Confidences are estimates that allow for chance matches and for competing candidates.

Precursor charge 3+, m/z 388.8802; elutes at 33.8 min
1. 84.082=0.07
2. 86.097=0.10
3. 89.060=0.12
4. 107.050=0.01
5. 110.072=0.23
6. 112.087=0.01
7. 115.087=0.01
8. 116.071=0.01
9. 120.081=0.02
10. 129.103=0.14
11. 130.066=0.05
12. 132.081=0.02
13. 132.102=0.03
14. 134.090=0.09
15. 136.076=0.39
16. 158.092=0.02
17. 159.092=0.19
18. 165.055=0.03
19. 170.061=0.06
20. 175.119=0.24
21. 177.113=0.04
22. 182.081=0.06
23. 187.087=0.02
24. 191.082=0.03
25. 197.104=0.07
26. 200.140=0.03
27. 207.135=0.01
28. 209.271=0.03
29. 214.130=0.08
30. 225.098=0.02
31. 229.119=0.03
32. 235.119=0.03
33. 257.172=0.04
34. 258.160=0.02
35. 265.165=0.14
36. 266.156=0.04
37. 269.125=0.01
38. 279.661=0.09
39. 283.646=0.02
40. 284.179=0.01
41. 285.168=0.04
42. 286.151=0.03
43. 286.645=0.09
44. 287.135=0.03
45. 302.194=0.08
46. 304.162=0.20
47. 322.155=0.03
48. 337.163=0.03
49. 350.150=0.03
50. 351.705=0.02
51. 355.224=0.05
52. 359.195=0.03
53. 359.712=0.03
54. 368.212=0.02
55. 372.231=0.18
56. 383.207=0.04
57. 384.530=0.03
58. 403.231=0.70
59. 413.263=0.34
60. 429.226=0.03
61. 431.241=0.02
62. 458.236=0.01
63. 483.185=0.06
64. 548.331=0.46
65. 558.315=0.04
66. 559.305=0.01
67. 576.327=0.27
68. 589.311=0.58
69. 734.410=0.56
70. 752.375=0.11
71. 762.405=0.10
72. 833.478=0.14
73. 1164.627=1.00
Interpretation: GRAKYWVER
Match confidence: 99%
Modified residues: none
Formula: C53H81N17O13
Cleavages seen: 7 of 8
Labelled peaks: {"y1": 175.119, "y2": 304.162, "y3": 403.231, "y4": 589.311, "y5": 752.375, "b2": 214.130, "b3": 285.168, "b4": 413.263, "b4^2": 207.135, "b5": 576.327, "b6": 762.405, "b7^2": 431.241, "y1-NH3": 158.092, "y2-H2O": 286.151, "y2-NH3": 287.135, "y4-NH3^2": 286.645, "b2-NH3": 197.104, "b5-H2O": 558.315, "b5-NH3": 559.305, "b5-H2O^2": 279.661, "a3": 257.172, "a5": 548.331, "a6": 734.410, "p-NH3^3": 383.207, "p": 1164.627, "int. AK": 200.140, "int. VE": 229.119, "int. YW-CO": 322.155, "int. YW": 350.150, "imm. K-NH3": 84.082, "imm. R-NH3": 112.087, "imm. Y": 136.076, "imm. W": 159.092}

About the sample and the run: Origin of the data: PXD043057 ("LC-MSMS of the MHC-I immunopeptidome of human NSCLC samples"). The sample was obtained from Homo sapiens. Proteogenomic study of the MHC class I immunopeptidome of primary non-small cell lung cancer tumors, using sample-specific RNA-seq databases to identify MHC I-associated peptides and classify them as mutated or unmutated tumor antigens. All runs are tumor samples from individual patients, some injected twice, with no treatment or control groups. Experimental condition: material: lung tumor tissue; clinical group: non-small cell lung carcinoma; extract: MHC class I immunoprecipitation (W6/32), eluted peptides. Digestion protocol: none (no protease). Acquisition was done on orbitrap.